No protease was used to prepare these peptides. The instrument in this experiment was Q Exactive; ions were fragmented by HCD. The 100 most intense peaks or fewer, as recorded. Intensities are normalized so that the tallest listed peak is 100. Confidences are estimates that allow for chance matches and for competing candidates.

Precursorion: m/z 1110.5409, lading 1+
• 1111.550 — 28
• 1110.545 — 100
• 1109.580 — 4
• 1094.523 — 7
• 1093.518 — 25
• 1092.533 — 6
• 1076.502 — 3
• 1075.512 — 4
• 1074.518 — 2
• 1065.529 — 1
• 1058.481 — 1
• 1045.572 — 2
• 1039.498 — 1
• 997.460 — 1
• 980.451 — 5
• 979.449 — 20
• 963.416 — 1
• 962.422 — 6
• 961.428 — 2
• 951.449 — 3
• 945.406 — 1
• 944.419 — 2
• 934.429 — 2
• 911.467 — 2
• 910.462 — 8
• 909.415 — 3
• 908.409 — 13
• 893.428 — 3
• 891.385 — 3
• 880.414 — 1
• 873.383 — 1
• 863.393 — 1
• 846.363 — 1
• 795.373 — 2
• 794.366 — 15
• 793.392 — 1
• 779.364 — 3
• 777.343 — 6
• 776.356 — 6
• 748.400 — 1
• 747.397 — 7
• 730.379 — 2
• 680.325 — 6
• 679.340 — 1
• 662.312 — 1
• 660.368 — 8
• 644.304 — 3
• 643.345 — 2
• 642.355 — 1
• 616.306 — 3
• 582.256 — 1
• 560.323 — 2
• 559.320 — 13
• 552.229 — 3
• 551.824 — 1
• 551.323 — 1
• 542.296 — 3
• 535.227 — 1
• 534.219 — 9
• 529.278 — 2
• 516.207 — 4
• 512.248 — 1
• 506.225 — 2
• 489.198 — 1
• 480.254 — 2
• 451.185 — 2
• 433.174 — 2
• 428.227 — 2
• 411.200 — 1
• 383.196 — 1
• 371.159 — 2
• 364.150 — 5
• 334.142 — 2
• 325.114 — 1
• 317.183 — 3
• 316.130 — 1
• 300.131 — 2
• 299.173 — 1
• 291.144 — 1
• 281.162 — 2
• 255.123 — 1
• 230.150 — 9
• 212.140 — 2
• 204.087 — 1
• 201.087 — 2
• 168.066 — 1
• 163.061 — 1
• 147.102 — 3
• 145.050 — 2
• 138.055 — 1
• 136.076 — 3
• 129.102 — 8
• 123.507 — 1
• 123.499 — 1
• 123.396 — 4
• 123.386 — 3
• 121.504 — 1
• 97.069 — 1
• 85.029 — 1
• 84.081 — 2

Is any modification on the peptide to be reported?
No modifications to list.

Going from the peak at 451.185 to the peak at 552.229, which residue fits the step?
The step is 101.044; threonine (T) has residue mass 101.048 and matches it.

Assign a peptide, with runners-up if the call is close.
AEYSTKNNAL
Assignment confidence: very strong

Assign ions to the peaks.
y_3: 317.18
y_5: 559.32
y_6: 660.37
y_7: 747.40
y_8: 910.46
y_9: 1039.50
b_2: 201.09
b_3: 364.15
b_4: 451.19
b_5: 552.23
b_6: 680.33
b_7: 794.37
b_8: 908.41
b_9: 979.45
y_3-H2O: 299.17
y_5-NH3: 542.30
y_6-H2O: 642.36
y_6-NH3: 643.35
y_7-NH3: 730.38
y_8-NH3: 893.43
b_5-H2O: 534.22
b_6-H2O: 662.31
b_7-H2O: 776.36
b_7-NH3: 777.34
b_8-NH3: 891.39
b_9-H2O: 961.43
b_9-NH3: 962.42
a_8: 880.41
a_9: 951.45
precursor-H2O: 1092.53
precursor-NH3: 1093.52
precursor: 1110.55
int TK-H2O: 212.14
int TK: 230.15
int NNA: 300.13
int KNNA: 428.23
immonium K-NH3: 84.08
immonium Y: 136.08
b_5-H2O 13C: 535.23
y_5 13C: 560.32
y_7 13C: 748.40
b_7 13C: 795.37
b_8 13C: 909.42
y_8 13C: 911.47
b_9 13C: 980.45
precursor-NH3 13C: 1094.52
precursor 13C: 1111.55

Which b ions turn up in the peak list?
b2, b3, b4, b5, b6, b7, b8 and b9.

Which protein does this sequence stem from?
Signal peptidase complex subunit 3 (SPCS3, P61009), residues 91 to 100.

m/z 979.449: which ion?
The signal at m/z 979.449 is annotated b_9: the first 9 residues (AEYSTKNNA), charge 1+.

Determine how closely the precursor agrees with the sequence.
Referenced to the computed m/z of 1110.5426, the error is -1.5 ppm.